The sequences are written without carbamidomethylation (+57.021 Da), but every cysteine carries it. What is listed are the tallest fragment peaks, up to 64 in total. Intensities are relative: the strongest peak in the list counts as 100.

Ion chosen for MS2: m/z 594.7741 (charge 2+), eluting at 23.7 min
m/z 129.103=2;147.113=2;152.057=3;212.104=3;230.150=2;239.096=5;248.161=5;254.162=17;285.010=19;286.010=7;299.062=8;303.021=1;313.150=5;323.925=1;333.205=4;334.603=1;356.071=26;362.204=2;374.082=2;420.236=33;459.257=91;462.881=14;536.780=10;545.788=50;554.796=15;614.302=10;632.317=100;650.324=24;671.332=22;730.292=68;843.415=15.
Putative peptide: RPPS[Phospho]PDPNTK 0.99
Modified residues: phosphorylation on S4; Molecular formula: C47H78N15O19P; Theoretical neutral mass: 1187.5336 Da; Precursor error: +0.0 ppm; Matched intensity: 74%; From protein: Spectrin beta chain, non-erythrocytic 1 (Sptbn1, Q62261); Residues whose order the peaks leave open: R1-P2, P3-S4, P5-D6
Interpreted peaks: 129.103 = y1-H2O, 147.113 = y1, 212.104 = internal PN, 230.150 = y2-H2O, 248.161 = y2, 254.162 = b2, 313.150 = internal PNT, 333.205 = b3-H2O, 362.204 = y3, 420.236 = b4-H3PO4, 459.257 = y4, 545.788 = precursor-H3PO4++, 632.317 = b6-H3PO4, 671.332 = y6, 730.292 = b6, 843.415 = b8-H3PO4

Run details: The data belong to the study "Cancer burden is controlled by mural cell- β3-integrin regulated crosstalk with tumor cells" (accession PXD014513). This sample is of Mus musculus origin. Recorded for this sample: extract: TiO2 phosphopeptide enrichment. Digestion: trypsin. Instrument of acquisition: Q Exactive Plus.